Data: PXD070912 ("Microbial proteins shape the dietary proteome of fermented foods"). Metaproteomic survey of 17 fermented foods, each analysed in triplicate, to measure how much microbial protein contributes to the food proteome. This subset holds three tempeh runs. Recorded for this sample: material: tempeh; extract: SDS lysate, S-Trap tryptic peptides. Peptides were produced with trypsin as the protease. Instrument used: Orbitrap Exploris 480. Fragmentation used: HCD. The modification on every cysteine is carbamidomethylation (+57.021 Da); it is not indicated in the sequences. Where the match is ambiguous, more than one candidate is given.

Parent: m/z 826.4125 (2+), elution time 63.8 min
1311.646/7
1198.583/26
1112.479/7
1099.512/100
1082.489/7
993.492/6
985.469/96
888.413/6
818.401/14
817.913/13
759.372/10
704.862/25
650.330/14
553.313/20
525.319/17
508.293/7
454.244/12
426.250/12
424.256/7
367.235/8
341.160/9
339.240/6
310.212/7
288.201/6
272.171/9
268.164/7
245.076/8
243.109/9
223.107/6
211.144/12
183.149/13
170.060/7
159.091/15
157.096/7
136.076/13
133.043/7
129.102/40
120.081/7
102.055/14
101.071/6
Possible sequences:
1) WGPLVNPESQQGSPR	very strong
Modified residues: none; Monoisotopic mass: 1650.8114 Da; Error: -0.6 ppm; Explained intensity: 73%; Backbone bonds with an ion: 8 of 14; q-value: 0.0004; Observed mass: 1650.810 Da; Termini: one end was not made by the enzyme
Annotation: Q immonium 101.071, E immonium 102.055, W immonium 159.091, internal PL-CO 183.149, internal PL 211.144, internal GPL 268.164, y2 272.171, internal PLV 310.212, b3 341.160, internal GPLV 367.235, internal PLVN 424.256, a4 426.250, b4 454.244, a5 525.319, b5 553.313, b6-NH3 650.330, y13 2+ 704.862, y7 759.372, y8 888.413, y9 985.469, y10-NH3 1082.489, y10 1099.512, y11 1198.583